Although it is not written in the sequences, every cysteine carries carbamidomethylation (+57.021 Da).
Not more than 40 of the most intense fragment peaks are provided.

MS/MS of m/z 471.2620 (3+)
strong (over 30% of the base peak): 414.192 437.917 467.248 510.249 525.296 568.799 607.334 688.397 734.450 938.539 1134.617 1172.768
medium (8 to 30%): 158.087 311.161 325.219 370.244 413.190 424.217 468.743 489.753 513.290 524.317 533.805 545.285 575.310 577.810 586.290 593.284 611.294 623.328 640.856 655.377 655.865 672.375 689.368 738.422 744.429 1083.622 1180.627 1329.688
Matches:
  TPFQHIINQVSK (prob. 99%)
Bond coverage: 7 of 11 | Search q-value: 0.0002 | Protein's organism: Mus musculus | Precursor neutral mass: 1410.764 Da | Stretches of unproven order: N8-K12
Assigned peaks: 688.397 -> y6, 607.334 -> y10++, 525.296 -> y9-NH3++, 467.248 -> b8-H2O++, 938.539 -> y8, 575.310 -> y5, 413.190 -> internal FQH, 611.294 -> b5, 623.328 -> internal PFQHI, 533.805 -> y9++, 593.284 -> b5-H2O, 655.865 -> y11++

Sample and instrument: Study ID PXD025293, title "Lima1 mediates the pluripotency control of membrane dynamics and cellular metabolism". The sample is from Mus musculus. Recorded for this sample: treatment: proximity-dependent biotinylation of Lima1 interactors; extract: anti-biotin antibody enrichment of biotinylated peptides. Digestion of the proteins employed trypsin. MS instrument: timsTOF Pro. These are deconvoluted peaks, so an ion of higher charge, the precursor included, can appear at its 1+ m/z.